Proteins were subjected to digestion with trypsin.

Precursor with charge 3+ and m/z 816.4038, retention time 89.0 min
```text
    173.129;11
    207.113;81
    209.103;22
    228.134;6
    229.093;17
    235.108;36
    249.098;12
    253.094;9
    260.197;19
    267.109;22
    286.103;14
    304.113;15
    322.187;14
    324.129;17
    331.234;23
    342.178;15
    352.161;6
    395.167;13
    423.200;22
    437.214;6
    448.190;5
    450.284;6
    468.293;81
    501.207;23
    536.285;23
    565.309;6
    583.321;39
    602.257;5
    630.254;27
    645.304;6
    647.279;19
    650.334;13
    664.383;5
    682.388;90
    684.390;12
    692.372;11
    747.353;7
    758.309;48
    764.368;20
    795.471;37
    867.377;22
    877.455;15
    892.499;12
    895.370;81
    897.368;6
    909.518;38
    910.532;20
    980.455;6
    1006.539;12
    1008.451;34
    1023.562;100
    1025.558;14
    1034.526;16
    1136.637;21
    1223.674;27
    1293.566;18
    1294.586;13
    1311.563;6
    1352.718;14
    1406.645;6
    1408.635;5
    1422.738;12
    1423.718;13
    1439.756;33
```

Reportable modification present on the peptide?
Nope.

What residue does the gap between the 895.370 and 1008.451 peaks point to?
gap=113.081; residue=leucine or isoleucine (L/I); residue mass=113.084

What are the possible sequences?
AYEHEQHISESINNIVDHAIK, near certain, 99%

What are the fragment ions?
- 1023.562: y9
- 682.388: y6
- 207.113: a2
- 895.370: b7
- 468.293: y4
- 758.309: b6
- 583.321: y5
- 909.518: y8
- 795.471: y7
- 235.108: b2
- 1008.451: b8
- 1439.756: y13
- 1223.674: y11
- 630.254: b5
- 331.234: y3
- 501.207: b4
- 867.377: a7
- 267.109: int. EH
- 209.103: int. HA
- 423.200: int. VDHA
- 1136.637: y10
- 647.279: b11-H2O²⁺
- 260.197: y2
- 324.129: int. DHA
- 229.093: int. NN
- 342.178: int. INN
- 304.113: int. SES
- 1352.718: y12
- 286.103: int. SES-H2O
- 322.187: int. HAI
- 395.167: int. HEQ
- 1422.738: y13-NH3
- 249.098: int. EH-H2O
- 892.499: y8-NH3
- 1006.539: y9-NH3
- 253.094: int. DH
- 450.284: y4-H2O
- 228.134: int. IN
- 980.455: a8
- 437.214: int. DHAI
- 352.161: int. VDH
- 1311.563: b11
- 1406.645: b12-H2O
- 565.309: y5-H2O
- 664.383: y6-H2O
- 602.257: a5
- 448.190: b7²⁺

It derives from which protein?
Bacterial non-heme ferritin (ftnA, P52093, Helicobacter pylori), residues 90 to 110.

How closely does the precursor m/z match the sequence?
The calculated value is m/z 816.4032, and the resulting error is +0.8 ppm.

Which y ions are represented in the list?
y2, y3, y4, y5, y6, y7, y8, y9, y10, y11, y12 and y13.